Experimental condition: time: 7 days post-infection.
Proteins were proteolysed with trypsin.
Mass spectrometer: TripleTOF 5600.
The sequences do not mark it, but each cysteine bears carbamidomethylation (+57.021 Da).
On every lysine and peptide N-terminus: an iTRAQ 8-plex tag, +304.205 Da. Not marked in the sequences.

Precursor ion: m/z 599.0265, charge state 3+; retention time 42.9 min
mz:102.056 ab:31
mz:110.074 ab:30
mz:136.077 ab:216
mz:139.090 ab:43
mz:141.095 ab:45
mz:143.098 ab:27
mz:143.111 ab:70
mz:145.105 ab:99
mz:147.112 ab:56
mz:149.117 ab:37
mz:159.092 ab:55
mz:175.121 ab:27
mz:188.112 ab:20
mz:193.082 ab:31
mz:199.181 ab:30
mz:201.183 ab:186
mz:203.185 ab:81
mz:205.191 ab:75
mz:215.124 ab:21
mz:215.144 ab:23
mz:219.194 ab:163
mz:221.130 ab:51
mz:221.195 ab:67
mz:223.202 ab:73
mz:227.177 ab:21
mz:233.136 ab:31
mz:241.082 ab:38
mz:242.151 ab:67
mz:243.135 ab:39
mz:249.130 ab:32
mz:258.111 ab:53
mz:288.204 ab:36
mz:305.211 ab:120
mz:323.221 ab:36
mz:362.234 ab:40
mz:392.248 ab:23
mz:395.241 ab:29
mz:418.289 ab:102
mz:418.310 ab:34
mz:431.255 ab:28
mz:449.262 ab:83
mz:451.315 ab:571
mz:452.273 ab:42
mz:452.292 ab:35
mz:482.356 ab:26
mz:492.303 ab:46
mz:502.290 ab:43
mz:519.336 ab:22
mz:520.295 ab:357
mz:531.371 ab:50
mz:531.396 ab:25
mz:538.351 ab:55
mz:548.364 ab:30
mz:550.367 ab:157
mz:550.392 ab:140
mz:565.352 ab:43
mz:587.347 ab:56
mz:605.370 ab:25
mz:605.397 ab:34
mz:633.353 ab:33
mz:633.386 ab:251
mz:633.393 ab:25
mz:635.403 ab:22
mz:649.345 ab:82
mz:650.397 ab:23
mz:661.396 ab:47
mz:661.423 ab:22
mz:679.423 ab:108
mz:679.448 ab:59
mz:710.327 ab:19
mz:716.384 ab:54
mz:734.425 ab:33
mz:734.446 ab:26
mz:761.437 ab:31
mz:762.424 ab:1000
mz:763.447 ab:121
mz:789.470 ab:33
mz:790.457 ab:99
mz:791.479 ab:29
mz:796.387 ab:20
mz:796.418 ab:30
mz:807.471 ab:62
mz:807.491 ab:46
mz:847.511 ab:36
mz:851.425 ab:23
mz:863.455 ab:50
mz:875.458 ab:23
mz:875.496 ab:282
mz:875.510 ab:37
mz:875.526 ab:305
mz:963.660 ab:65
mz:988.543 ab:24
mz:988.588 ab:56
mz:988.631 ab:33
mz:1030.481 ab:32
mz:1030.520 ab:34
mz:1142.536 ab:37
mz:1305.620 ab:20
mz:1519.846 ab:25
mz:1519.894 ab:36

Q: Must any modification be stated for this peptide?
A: No, nothing to report.

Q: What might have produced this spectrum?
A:
1) GSALELLQEVK (near certain)

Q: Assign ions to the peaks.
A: 451.315: y1, 550.392: y2, 679.423: y3, 807.491: y4, 362.234: b1, 449.262: b2, 520.295: b3, 633.386: b4, 762.424: b5, 875.510: b6, 988.588: b7, 661.423: y3-18, 789.470: y4-18, 790.457: y4-17, 395.241: y4-18(2+), 452.273: y5-17(2+), 431.255: b2-18, 502.290: b3-18, 492.303: a3, 734.425: a5, 847.511: a6, 305.211: cleaved tag

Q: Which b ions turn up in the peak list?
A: b1, b2, b3, b4, b5, b6 and b7.

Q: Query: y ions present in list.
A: y1, y2, y3 and y4.

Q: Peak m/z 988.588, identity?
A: The signal at m/z 988.588 corresponds to b7, namely the first 7 residues (GSALELL), charge 1+.